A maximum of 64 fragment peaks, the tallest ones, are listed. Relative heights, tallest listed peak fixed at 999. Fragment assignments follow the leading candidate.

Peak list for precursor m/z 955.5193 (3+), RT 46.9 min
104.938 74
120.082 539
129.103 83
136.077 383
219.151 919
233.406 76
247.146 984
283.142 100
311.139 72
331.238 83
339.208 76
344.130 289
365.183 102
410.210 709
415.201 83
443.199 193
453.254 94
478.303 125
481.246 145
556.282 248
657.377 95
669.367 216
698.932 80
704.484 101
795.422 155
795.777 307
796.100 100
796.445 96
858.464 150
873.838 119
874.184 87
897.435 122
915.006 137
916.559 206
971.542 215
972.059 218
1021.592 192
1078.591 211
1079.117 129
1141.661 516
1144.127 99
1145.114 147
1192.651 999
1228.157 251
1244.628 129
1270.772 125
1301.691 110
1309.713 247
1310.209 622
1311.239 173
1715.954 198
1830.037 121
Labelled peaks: 331.238 [y3 +IAK] | 478.303 [y4 +F] | 704.484 [y6 +IL] | 916.559 [y8 +PD] | 1141.661 [y10 +PQ] | 1715.954 [y15] | 858.464 [y15^2] | 915.006 [y16^2 +L] | 971.542 [y17^2 +L] | 1078.591 [y19^2 +DV] | 1144.127 [y20^2 +M] | 1192.651 [y21^2 +P] | 1228.157 [y22^2 +A] | 1309.713 [y23^2 +Y] | 247.146 [b2 +VF] | 410.210 [b3 +Y] | 481.246 [b4 +A] | 129.103 [y1-H2O] | 219.151 [a2] | 453.254 [a4] | 311.139 [FY internal] | 344.130 [PMD internal] | 443.199 [PMDV internal] | 556.282 [PMDVL internal] | 669.367 [PMDVLL internal] | 120.082 [Imm-F] | 136.077 [Imm-Y] | 1310.209 [y23^2 isotope]
Proposed sequence: VFYAPMDVLLSETEKPQPDILFIAK [0.99]
Mods: none
Chemical formula: C135H210N28O38S
Calculated monoisotopic mass: 2863.5082 Da
Precursor error: +9.7 ppm
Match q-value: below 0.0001
Protein's organism: Acididesulfobacillus acetoxydans
Observed mass: 2863.536 Da
Order not fixed by the main ion series: V1-F2, D7-V8, S11-K15, P16-Q17, P18-D19, I23-K25

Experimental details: Sample origin: Acididesulfobacillus acetoxydans. Conditions of this sample: strain: DSM 29876; material: cells; medium: anoxic basal medium with glycerol and yeast extract; time: mid-exponential phase; treatment: nitrate as electron acceptor (20 mM nitrate). Digestion was done with trypsin. The instrument was Orbitrap Exploris 480, and the fragmentation method was HCD.